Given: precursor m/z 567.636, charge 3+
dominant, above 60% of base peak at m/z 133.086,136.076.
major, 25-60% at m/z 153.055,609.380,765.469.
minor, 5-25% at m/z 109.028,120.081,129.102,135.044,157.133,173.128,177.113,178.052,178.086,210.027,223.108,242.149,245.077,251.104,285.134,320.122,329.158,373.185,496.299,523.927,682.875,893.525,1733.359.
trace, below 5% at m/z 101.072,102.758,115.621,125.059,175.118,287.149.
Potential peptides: {"YSSLDELQGVLAHIR": "probable"}
Modified residues: none
Calculated monoisotopic mass: 1699.8893 Da
Share of listed intensity explained: 49%
Bond coverage: 6 of 14
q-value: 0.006
Measured neutral mass: 1699.886 Da
Order not shown by the fragments: Y1-S2, S3-L7, G9-V10, A12-I14
Marked peaks: 136.076 [immonium Y], 609.380 [y5], 765.469 [y7], 223.108 [a2], 893.525 [y8], 245.077 [DE internal], 496.299 [y4], 320.122 [b3-H2O], 242.149 [LQ internal], 251.104 [b2], 175.118 [y1], 101.072 [immonium Q]

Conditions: Enzyme used for proteolysis: trypsin. The data come from Orbitrap Fusion. Processing: isotope clusters collapsed and converted to charge 1; other peaks left as measured.